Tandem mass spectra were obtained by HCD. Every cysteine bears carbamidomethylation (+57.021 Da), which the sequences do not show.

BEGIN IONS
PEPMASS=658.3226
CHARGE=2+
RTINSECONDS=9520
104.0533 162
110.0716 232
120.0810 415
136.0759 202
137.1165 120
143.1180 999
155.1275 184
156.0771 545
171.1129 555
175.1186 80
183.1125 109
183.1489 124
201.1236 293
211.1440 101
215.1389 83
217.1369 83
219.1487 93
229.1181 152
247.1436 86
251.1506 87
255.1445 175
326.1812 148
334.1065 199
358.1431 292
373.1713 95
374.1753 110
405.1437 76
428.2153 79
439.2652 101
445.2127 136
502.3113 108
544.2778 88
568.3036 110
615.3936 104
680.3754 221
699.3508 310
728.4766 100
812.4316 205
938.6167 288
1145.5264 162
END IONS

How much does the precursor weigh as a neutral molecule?
The expression (m/z − 1.00728) × 2 evaluates to 1314.631 Da.

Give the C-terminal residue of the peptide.
H (histidine).

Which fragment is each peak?
ion	m/z
Imm-M	104.0533
Imm-H	110.0716
a2	143.1180
y1	156.0771
b2	171.1129
y2	255.1445
y3	326.1812
internal-SDM	334.1065
b4	373.1713
internal-IME	374.1753
y4	439.2652
internal-MELA	445.2127
y5	568.3036
y6	699.3508
y7	812.4316
y10	1145.5264

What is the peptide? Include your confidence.
AVSDMIMELAVH
Reliability: almost certain, 99%

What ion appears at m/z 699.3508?
m/z: 699.3508 | Ion: y6 | Description: the last 6 residues (MELAVH), charge 1+

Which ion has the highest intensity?
Ion: a2. m/z: 143.1180. Corresponds to the first 2 residues (AV), charge 1+, minus CO.

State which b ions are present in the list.
b2 and b4.

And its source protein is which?
Structural maintenance of chromosomes protein 3 (SMC3, Q9UQE7), residues 1156 to 1167.